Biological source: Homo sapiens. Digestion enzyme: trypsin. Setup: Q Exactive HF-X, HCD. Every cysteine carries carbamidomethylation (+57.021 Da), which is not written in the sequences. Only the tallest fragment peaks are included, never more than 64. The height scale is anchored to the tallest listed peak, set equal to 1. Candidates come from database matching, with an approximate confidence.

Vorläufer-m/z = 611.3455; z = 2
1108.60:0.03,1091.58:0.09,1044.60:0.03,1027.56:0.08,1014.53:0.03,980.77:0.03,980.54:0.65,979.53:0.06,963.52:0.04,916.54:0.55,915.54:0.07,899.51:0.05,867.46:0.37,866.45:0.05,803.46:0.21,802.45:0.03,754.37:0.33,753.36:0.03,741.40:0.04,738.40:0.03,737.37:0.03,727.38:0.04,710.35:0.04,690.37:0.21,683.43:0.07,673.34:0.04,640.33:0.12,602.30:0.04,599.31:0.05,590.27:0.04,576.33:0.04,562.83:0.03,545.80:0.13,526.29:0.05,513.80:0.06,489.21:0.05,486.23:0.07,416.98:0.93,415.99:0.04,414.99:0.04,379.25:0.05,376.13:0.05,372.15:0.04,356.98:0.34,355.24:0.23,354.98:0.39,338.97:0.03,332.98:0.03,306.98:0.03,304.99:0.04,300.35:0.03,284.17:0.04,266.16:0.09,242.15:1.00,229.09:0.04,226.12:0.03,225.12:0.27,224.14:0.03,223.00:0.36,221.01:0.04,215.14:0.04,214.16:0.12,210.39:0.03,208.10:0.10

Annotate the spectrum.
a2: 214.16
b2-H2O: 224.14
b2-NH3: 225.12
NN internal: 229.09
b2: 242.15
y2: 266.16
b3: 355.24
NNM(ox) internal: 376.13
y3: 379.25
INNM(ox) internal: 489.21
y4: 526.29
y9-H2O++: 545.80
y5-CH4SO: 576.33
y5: 640.33
y6-CH4SO: 690.37
y6: 754.37
y7-CH4SO: 803.46
y7: 867.46
y8-CH4SO: 916.54
y8-NH3: 963.52
y8: 980.54
y9-CH4SO: 1044.60
y9-NH3: 1091.58
y9: 1108.60

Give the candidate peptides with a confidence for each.
IQLINNM(ox)LDK(+4) (0.99)